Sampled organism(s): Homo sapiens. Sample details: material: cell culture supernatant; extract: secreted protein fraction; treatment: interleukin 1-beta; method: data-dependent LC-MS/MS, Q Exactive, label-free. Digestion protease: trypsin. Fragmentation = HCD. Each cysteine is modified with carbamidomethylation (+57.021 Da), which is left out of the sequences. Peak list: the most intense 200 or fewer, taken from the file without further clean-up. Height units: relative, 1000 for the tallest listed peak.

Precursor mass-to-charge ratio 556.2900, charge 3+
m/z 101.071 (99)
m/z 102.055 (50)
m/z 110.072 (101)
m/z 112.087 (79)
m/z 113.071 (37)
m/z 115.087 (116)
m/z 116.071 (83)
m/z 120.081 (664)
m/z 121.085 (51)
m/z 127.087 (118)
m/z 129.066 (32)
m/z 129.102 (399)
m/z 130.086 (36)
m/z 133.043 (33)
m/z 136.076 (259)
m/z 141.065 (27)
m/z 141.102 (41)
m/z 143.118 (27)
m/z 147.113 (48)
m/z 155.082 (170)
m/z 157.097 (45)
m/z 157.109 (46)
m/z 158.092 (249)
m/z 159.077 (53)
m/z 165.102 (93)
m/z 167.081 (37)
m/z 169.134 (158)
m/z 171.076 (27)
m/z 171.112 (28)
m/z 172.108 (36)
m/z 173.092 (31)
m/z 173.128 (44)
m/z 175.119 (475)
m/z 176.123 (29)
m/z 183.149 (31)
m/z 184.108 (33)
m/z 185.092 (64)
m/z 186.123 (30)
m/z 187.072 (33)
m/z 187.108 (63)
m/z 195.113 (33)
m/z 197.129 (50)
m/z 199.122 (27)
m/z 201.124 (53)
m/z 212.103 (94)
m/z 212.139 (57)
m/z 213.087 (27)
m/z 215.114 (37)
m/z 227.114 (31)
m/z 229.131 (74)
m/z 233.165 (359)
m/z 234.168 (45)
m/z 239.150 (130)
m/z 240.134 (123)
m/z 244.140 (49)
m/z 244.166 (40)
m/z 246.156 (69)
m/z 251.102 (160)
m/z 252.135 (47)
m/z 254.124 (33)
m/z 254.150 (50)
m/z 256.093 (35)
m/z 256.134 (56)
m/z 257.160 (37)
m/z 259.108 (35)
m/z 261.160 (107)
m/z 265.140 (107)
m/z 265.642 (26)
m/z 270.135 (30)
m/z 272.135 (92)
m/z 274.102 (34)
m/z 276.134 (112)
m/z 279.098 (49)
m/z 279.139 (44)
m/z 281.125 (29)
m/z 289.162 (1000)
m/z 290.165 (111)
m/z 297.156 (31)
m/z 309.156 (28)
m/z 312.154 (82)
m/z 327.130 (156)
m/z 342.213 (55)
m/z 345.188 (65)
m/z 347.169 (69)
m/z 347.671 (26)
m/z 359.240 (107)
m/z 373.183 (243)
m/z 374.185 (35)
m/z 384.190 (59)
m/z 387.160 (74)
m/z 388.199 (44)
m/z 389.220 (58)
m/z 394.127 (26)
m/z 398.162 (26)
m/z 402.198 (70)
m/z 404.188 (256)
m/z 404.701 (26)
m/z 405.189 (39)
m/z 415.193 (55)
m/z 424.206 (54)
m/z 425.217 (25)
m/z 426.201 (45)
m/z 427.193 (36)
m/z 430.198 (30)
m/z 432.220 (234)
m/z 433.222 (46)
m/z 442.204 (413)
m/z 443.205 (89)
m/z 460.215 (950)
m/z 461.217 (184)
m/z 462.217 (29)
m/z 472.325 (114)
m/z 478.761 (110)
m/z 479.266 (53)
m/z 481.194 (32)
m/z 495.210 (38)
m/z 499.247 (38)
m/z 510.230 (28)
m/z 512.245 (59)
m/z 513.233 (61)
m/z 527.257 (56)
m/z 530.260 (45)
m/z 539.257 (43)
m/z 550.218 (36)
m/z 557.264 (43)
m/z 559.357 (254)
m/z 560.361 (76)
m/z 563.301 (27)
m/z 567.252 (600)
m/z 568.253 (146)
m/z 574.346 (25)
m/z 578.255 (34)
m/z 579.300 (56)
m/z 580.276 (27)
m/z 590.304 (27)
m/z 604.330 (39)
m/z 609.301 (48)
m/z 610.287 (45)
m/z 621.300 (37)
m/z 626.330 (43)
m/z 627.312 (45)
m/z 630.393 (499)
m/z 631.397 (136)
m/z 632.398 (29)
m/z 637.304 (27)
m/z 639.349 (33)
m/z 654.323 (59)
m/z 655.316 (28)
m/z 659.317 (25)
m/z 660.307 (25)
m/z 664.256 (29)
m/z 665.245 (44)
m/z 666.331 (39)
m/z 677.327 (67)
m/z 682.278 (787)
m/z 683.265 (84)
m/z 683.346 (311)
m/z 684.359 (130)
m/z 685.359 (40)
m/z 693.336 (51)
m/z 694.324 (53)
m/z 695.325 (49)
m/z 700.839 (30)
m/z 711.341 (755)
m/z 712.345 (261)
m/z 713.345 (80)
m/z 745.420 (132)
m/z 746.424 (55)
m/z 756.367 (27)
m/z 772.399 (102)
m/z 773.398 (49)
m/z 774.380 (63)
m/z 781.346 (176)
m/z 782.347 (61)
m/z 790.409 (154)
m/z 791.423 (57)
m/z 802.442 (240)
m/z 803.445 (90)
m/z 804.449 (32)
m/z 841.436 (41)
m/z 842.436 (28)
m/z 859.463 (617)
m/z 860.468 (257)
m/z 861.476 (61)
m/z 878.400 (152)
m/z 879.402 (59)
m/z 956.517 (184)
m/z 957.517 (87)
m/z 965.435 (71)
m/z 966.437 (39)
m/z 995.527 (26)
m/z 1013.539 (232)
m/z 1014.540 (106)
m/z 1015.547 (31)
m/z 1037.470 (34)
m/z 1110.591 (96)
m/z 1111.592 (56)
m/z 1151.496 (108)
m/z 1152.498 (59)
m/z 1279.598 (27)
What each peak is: y1 +R at 175.12 | y2 +A at 246.16 | y3 +L at 359.24 | y4 +L at 472.33 | y5 +S at 559.36 | y6 +A at 630.39 | y7 +D at 745.42 | y8 +G at 802.44 | y9 +G at 859.46 | y10 +P at 956.52 | y10²⁺ at 478.76 | y11 +G at 1013.54 | y12 +P at 1110.59 | y13²⁺ +P at 604.33 | b2 +RS at 244.14 | b3 +E at 373.18 | b4 +S at 460.22 | b5²⁺ +P at 279.14 | b6 +P at 654.32 | b7 +G at 711.34 | b8²⁺ +P at 404.70 | b11 +GGD at 1037.47 | y1-H2O at 157.11 | y1-NH3 at 158.09 | y2-NH3 at 229.13 | y3-NH3 at 342.21 | y11-H2O at 995.53 | b2-NH3 at 227.11 | b4-H2O at 442.20 | b5-H2O at 539.26 | b5-H2O²⁺ at 270.14 | b7-H2O at 693.34 | b7-H2O²⁺ at 347.17 | b9-H2O²⁺ at 424.21 | b11-H2O²⁺ at 510.23 | a3 at 345.19 | a4 at 432.22 | a6 at 626.33 | a7 at 683.35 | internal GPG at 212.10 | internal PPG at 252.14 | internal DAS-H2O at 256.09 | internal DAS at 274.10 | internal PGPG at 309.16 | internal PGGD at 327.13 | imm. E at 102.06 | imm. R-NH3 at 112.09 | y1 13C at 176.12 | b7-H2O²⁺ 13C at 347.67 | b3 13C at 374.19 | a4 13C at 433.22 | b4-H2O 13C at 443.21 | b4 13C at 461.22 | b4 13C2 at 462.22 | y10²⁺ 13C at 479.27 | y5 13C at 560.36 | y6 13C at 631.40 | y6 13C2 at 632.40 | b7 13C at 712.35 | b7 13C2 at 713.35 | y7 13C at 746.42 | y8 13C at 803.45 | y8 13C2 at 804.45 | y9 13C at 860.47 | y9 13C2 at 861.48 | y10 13C at 957.52 | y11 13C at 1014.54 | y11 13C2 at 1015.55 | y12 13C at 1111.59
Best hit: RSESPPGPGGDASLLAR (confidence 99%)
PTMs: none
Molecular formula: C69H115N23O25
Bonds covered: 15 of 16
From protein: Extracellular serine/threonine protein kinase FAM20C (FAM20C, Q8IXL6)
Residues: 147-163
Taxon: Homo sapiens
Precursor neutral mass: 1665.848 Da
Order taken from the database: R1-S2